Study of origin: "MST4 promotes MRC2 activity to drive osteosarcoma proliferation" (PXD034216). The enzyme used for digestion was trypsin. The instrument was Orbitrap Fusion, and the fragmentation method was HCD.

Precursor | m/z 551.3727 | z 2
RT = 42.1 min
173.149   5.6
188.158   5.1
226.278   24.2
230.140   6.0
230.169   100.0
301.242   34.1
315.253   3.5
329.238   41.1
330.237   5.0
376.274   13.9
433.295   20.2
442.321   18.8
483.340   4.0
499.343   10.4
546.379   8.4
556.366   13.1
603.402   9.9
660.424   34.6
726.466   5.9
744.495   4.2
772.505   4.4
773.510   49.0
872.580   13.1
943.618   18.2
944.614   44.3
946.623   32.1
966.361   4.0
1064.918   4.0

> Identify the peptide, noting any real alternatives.
- (tmt)-VLGGLGK(tmt) 0.99

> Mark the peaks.
230.17 intact tag
301.24 a1
329.24 b1
376.27 y1
433.30 y2
442.32 b2
499.34 b3
546.38 y3
556.37 b4
603.40 y4
660.42 y5
726.47 b6
773.51 y6

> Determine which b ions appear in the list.
b1, b2, b3, b4 and b6.

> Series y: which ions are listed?
y1, y2, y3, y4, y5 and y6.

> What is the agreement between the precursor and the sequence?
The m/z should be 551.3734 in theory, so the error is -1.3 ppm.

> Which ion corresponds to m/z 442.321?
That's b2 at m/z 442.321, in other words the first 2 residues (VL), charge 1+.